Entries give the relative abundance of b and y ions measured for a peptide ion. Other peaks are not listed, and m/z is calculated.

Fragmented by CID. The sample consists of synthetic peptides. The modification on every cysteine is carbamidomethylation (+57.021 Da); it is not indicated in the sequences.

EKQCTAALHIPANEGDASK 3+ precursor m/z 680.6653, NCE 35
305.182 ... 2 y3
386.203 ... 1 b3
444.707 ... 11 y9^2
477.230 ... 2 y5
501.249 ... 4 y10^2
520.253 ... 30 b9^2
569.778 ... 4 y11^2
576.795 ... 26 b10^2
626.320 ... 2 y12^2
660.840 ... 2 b12^2
661.839 ... 5 y13^2
697.357 ... 3 y14^2
720.316 ... 2 y7
747.881 ... 3 y15^2
782.383 ... 2 b14^2
791.353 ... 2 y8
827.896 ... 9 y16^2
868.407 ... 4 b16^2
888.406 ... 100 y9
891.926 ... 17 y17^2
902.440 ... 3 b8
903.926 ... 2 b17^2
947.442 ... 2 b18^2
1001.490 ... 7 y10
1039.499 ... 2 b9
1138.549 ... 1 y11
1152.583 ... 2 b10

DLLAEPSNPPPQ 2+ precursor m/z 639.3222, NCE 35
229.118 ... 1 b2
244.129 ... 1 y2
341.182 ... 2 y3
342.202 ... 5 b3
413.239 ... 5 b4
438.235 ... 19 y4
542.282 ... 66 b5
552.278 ... 3 y5
726.367 ... 2 b7
736.362 ... 100 y7
840.410 ... 16 b8
865.405 ... 7 y8
936.442 ... 4 y9
937.463 ... 2 b9
1131.568 ... 3 b11

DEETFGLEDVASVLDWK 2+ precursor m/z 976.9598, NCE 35
333.192 ... 24 y2
448.219 ... 38 y3
475.167 ... 8 b4
561.303 ... 65 y4
581.293 ... 5 y10^2
622.235 ... 11 b5
637.835 ... 3 y11^2
660.372 ... 24 y5
679.257 ... 8 b6
739.880 ... 3 y13^2
747.404 ... 100 y6
790.404 ... 11 y14^2
792.341 ... 24 b7
818.441 ... 70 y7
854.925 ... 19 y15^2
917.509 ... 22 y8
919.446 ... 5 y16^2
921.384 ... 22 b8
1032.536 ... 46 y9
1036.411 ... 14 b9
1135.479 ... 38 b10
1161.579 ... 78 y10
1206.516 ... 51 b11
1274.663 ... 16 y11
1293.548 ... 14 b12
1331.684 ... 68 y12
1392.617 ... 22 b13
1478.753 ... 22 y13
1505.701 ... 30 b14
1579.800 ... 11 y14
1620.728 ... 11 b15
1806.807 ... 5 b16

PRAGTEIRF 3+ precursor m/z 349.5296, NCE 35
166.086 ... 26 y1
191.614 ... 5 b4^2
218.139 ... 7 y3^2
242.137 ... 19 b5^2
254.161 ... 12 b2
306.659 ... 35 b6^2
322.187 ... 28 y2
333.184 ... 7 y5^2
382.220 ... 14 b4
397.214 ... 5 y7^2
435.271 ... 74 y3
441.251 ... 100 b8^2
475.264 ... 12 y8^2
483.267 ... 16 b5
564.314 ... 26 y4
612.310 ... 9 b6

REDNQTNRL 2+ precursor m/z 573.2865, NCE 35
286.151 ... 10 b2
288.203 ... 1 y2
401.178 ... 100 b3
402.246 ... 16 y3
495.236 ... 5 y8^2
503.294 ... 5 y4
507.739 ... 32 b8^2
515.221 ... 8 b4
631.352 ... 4 y5
643.279 ... 12 b5
744.327 ... 11 b6
745.395 ... 100 y6
858.370 ... 10 b7
860.422 ... 12 y7
989.465 ... 9 y8

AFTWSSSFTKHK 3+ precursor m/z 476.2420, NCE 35
219.113 ... 18 b2
320.160 ... 7 b3
417.727 ... 4 y7^2
461.243 ... 14 y8^2
554.283 ... 36 y9^2
604.807 ... 100 y10^2
640.807 ... 14 b11^2
678.341 ... 7 y11^2

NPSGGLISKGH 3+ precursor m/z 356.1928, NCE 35
212.103 ... 16 b2
213.098 ... 3 y2
214.616 ... 5 y4^2
271.158 ... 8 y5^2
299.135 ... 3 b3
327.700 ... 2 y6^2
341.193 ... 18 y3
384.722 ... 32 y8^2
427.740 ... 2 b9^2
428.225 ... 100 y4
476.764 ... 29 y10^2
526.262 ... 5 b6
541.309 ... 3 y5

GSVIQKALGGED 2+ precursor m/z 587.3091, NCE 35
244.129 ... 11 b3
263.087 ... 5 y2
320.109 ... 5 y3
345.177 ... 2 y7^2
357.213 ... 16 b4
377.130 ... 30 y4
399.248 ... 6 b8^2
409.206 ... 3 y8^2
427.758 ... 7 b9^2
456.269 ... 12 b10^2
465.748 ... 10 y9^2
485.272 ... 22 b5
490.214 ... 17 y5
515.282 ... 10 y10^2
520.790 ... 100 b11^2
558.798 ... 21 y11^2
561.251 ... 26 y6
613.367 ... 10 b6
684.404 ... 20 b7
689.346 ... 26 y7
797.488 ... 72 b8
817.405 ... 22 y8
854.509 ... 19 b9
911.531 ... 13 b10
930.489 ... 16 y9
1040.573 ... 4 b11

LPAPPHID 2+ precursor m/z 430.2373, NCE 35
211.144 ... 11 b2
247.129 ... 6 y2
282.181 ... 9 b3
289.650 ... 2 y5^2
307.176 ... 7 b6^2
325.169 ... 10 y6^2
363.719 ... 16 b7^2
373.695 ... 100 y7^2
379.234 ... 1 b4
384.188 ... 3 y3
481.241 ... 5 y4
578.293 ... 25 y5
613.346 ... 10 b6
649.330 ... 26 y6
746.383 ... 6 y7

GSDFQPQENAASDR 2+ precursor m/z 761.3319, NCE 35
377.178 ... 3 y3
407.156 ... 7 b4
448.215 ... 3 y4
494.228 ... 3 y9^2
519.252 ... 3 y5
535.215 ... 16 b5
558.257 ... 2 y10^2
632.267 ... 4 b6
633.295 ... 6 y6
689.305 ... 2 y12^2
889.369 ... 3 b8
890.396 ... 2 y8
987.449 ... 100 y9
1003.412 ... 1 b9
1074.449 ... 1 b10
1115.508 ... 7 y10
1145.486 ... 3 b11